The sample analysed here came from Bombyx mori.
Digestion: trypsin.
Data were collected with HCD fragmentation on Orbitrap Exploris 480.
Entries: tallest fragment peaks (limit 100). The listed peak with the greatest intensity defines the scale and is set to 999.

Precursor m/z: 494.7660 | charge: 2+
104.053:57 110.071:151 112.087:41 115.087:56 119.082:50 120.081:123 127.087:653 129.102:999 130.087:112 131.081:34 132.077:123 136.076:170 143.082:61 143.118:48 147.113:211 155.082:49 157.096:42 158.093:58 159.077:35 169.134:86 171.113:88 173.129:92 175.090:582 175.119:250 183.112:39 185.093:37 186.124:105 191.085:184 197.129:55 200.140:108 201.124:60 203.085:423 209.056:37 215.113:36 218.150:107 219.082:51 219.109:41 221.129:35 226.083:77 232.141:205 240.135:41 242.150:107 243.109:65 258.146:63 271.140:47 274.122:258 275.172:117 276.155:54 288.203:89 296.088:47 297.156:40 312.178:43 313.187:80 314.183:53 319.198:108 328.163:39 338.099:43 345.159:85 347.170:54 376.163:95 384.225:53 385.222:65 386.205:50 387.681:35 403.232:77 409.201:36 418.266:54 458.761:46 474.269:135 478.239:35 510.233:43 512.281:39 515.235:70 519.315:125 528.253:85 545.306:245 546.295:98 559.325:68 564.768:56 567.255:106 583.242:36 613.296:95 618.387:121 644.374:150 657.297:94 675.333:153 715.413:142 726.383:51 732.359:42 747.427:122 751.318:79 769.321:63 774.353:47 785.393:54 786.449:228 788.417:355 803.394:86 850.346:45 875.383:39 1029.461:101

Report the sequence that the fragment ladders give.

A precursor at m/z 494.7660 with charge 2+ means a neutral mass of 987.517 Da.

y ions: C-terminus first, starting mass water plus a proton (19.018):
y2 218.150: +199.132 = a gap that may be A + K (this step gives no order)
y3 275.172: +57.022 = G
y4 403.232: +128.060 = Q
y5 474.269: +71.037 = A
y6 545.306: +71.037 = A
y7 644.374: +99.068 = V
y8 715.413: +71.039 = A
y9 786.449: +71.036 = A
Beyond the last y ion, up to the whole peptide (MH+): 202.08 = a gap that may be A + M, or D + S, or T + T (this step gives no order)

The b series goes from the N-terminus, and its starting value is a proton (1.007):
b2 203.085: +202.078 = a gap that may be A + M, or D + S, or T + T (this step gives no order)
b3 274.122: +71.037 = A
b4 345.159: +71.037 = A

Sequence with mass gaps: <gap 202.078>AAVAAQG<gap 199.132>.

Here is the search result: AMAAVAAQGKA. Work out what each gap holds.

202.078 = AM (calculated 202.078)
199.132 = KA (calculated 199.132)
The whole peptide comes to 987.517 Da, against 987.517 measured.

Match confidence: 99%
Peak annotations:
y2: 218.15
y3: 275.17
y4: 403.23
y5: 474.27
y6: 545.31
y7: 644.37
y8: 715.41
y9: 786.45
b2: 203.09
b3: 274.12
b4: 345.16
y2-H2O: 200.14
y2-NH3: 201.12
y3-NH3: 258.15
y4-H2O: 385.22
y4-NH3: 386.21
a2: 175.09
int. AAV: 242.15
int. AAQ: 271.14
int. AAVA: 313.19
int. QGK: 314.18
int. AAQG: 328.16
imm. M: 104.05